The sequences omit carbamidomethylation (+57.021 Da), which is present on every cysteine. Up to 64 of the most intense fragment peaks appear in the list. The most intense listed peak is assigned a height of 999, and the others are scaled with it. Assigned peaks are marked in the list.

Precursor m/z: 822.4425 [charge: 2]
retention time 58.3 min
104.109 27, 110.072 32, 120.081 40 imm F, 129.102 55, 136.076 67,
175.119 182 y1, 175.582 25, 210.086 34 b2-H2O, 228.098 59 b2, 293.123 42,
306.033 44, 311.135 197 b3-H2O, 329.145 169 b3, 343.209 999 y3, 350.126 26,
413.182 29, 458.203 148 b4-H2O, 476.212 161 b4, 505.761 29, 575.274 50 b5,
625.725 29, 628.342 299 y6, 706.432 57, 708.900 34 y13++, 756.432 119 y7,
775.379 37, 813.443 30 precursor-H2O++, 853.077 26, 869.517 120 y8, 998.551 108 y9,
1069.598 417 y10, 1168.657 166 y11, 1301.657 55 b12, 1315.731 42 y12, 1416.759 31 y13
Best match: [Acetyl]-ANTFVAELKGLDPAR 0.85; alternatively other 0.15
Molecular formula: C73H118N20O23 | Theoretical neutral mass: 1642.8679 Da | Share of listed intensity explained: 87% | Backbone bonds with an ion: 10 of 14 | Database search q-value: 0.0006 | Observed mass: 1642.870 Da | Order not fixed by the main ion series: A1-N2, G10-D12, P13-A14

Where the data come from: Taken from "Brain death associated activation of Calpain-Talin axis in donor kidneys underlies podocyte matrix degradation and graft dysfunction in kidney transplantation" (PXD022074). The sample was sourced from Homo sapiens. Conditions of this sample: run type: fraction series; material: kidney cortex biopsy, pooled; fraction: gel slice 17. The protease used was trypsin. MS/MS acquired on Q Exactive HF.